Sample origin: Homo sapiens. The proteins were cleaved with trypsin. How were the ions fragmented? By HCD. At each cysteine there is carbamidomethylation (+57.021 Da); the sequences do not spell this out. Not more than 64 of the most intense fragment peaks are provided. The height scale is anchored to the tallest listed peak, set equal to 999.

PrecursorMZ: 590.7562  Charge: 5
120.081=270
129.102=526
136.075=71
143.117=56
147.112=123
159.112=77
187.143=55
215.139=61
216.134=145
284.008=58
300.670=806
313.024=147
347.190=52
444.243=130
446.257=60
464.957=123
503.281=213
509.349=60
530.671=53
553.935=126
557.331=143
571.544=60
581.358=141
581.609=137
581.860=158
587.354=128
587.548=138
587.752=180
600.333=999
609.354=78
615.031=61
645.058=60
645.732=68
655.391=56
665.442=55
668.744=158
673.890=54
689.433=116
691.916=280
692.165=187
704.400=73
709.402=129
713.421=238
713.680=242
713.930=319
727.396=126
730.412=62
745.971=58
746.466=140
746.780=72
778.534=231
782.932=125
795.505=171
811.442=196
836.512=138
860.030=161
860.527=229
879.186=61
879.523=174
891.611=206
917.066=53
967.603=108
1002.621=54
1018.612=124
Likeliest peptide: VSKEIFNKATLEVILRPKIGLPGVAEK
Conf.: very high, 99%
Not ruled out: none
Modifications: none
Formula: C136H233N35O37
Monoisotopic mass: 2948.7427 Da
Precursor mass error: +0.7 ppm
Protein: Exosome complex component RRP46 (EXOSC5, Q9NQT4)
Neutral mass: 2948.745 Da
Ion assignments:
120.081	imm. F
129.102	y1-18
147.112	y1
159.112	a2
187.143	TL-28 internal
215.139	TL internal
216.134	SK internal
300.670	y6^2
347.190	y3
444.243	b4
446.257	y4
503.281	y5
530.671	y15^3
557.331	b5
587.354	precursor-17^5
600.333	y6
645.058	y18^3
668.744	y19^3
689.433	y13^2
704.400	b6
713.421	y7
730.412	b13^2
745.971	y14^2
795.505	y15^2
860.030	y16^2
860.527	y16^2 iso1
879.186	y24^3
879.523	y24^3 iso1
1002.621	y19^2